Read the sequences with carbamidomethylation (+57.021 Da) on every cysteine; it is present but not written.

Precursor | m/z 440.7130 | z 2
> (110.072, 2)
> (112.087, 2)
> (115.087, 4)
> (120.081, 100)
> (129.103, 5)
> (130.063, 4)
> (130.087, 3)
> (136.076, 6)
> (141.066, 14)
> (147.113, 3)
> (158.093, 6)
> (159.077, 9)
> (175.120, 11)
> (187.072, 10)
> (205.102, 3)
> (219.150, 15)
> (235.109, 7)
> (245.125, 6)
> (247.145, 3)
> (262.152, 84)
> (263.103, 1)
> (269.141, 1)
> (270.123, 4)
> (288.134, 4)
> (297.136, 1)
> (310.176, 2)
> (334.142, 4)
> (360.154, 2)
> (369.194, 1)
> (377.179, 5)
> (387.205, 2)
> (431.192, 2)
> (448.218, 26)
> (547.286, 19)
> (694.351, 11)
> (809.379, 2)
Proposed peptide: ADFVADSR (prob. 99%)
Calculated monoisotopic mass: 879.4086 Da; Cleavages seen: 7 of 7; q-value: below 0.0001; Order not shown by the fragments: none
Identified fragments:
- imm R-NH3, 112.087
- imm F, 120.081
- y1-NH3, 158.093
- a2, 159.077
- y1, 175.120
- b2, 187.072
- internal FV-CO, 219.150
- internal DF-CO, 235.109
- y2-NH3, 245.125
- internal FV, 247.145
- y2, 262.152
- internal DF, 263.103
- b3, 334.142
- y3-NH3, 360.154
- y3, 377.179
- y4-NH3, 431.192
- y4, 448.218
- y5, 547.286
- y6, 694.351
- y7, 809.379

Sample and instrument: Experimental condition: material: cell pellet. The digesting enzyme was trypsin. The data come from Q Exactive.